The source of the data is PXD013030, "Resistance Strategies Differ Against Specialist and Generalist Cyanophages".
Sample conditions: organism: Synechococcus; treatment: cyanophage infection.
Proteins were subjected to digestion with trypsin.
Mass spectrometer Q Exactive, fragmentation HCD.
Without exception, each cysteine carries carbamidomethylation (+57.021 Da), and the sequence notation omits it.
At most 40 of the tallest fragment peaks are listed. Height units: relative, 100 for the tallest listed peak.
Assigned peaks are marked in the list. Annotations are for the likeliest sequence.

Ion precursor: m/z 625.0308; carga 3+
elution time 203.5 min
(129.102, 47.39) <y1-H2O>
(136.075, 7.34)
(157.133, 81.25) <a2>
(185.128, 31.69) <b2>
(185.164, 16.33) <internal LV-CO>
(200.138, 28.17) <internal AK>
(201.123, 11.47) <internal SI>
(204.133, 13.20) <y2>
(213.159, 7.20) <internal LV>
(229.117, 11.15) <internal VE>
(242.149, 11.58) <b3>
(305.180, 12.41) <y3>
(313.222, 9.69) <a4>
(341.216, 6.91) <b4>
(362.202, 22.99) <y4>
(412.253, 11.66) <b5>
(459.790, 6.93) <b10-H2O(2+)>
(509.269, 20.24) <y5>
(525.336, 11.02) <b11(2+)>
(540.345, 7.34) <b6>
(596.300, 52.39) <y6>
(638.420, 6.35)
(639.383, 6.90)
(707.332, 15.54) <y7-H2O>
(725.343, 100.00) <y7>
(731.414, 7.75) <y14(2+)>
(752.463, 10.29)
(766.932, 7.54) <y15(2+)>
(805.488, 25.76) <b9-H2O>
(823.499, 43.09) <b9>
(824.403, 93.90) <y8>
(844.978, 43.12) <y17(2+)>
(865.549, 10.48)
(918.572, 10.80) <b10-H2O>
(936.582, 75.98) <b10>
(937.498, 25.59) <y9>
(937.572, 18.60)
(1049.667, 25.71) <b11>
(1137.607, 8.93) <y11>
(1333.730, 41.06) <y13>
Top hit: AIGVAKPVSILVESFGTGK
Match confidence: 99%
Calculated mass: 1872.0720 Da | Matched intensity: 94% | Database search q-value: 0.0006 | Neutral mass: 1872.071 Da | Residues the ladder does not order: A1-I2, P7-V8, G18-K19